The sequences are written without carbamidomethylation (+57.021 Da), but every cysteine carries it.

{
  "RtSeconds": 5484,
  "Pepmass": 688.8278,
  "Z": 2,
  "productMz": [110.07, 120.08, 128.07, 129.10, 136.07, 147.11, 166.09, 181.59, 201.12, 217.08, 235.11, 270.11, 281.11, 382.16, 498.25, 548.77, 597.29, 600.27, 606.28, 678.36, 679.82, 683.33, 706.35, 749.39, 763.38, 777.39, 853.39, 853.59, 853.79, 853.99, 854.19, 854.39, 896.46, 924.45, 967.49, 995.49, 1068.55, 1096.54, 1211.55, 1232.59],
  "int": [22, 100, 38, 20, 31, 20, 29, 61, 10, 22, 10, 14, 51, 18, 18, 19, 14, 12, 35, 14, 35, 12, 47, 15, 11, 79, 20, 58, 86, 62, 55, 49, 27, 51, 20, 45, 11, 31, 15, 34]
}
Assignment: RLYGSEAFATDF
How sure: 0.99
Mods: none
Elemental formula: C63H89N15O20
Calculated mass: 1375.6408 Da
Precursor error: +0.2 ppm
Explained intensity: 56%
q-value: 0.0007
Protein: Alpha-1-antichymotrypsin (SERPINA3, P01011)
Position in protein: 159-170
Stretches of unproven order: R1-E6
Peaks accounted for:
ion	m/z
immonium F	120.08
b7	777.39
b8	924.45
y2	281.11
b6	706.35
b9	995.49
b11^2	606.28
parent-H2O^2	679.82
immonium Y	136.07
b10	1096.54
y1	166.09
a8	896.46
int. SE	217.08
a9	967.49
b10^2	548.77
b9^2	498.25
y3	382.16
a7	749.39
b11	1211.55
a6	678.36
b11-H2O^2	597.29
y5	600.27
a10	1068.55

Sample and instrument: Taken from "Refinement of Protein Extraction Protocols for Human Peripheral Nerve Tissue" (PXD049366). Species: Homo sapiens. Recorded for this sample: material: sural nerve tissue, fresh frozen; extract: RIPA buffer then 8 M urea, Bullet Blender; dose: 4700 µg tissue. The enzyme used for digestion was trypsin. Peptides were fragmented with HCD and the spectra were recorded on Orbitrap Eclipse.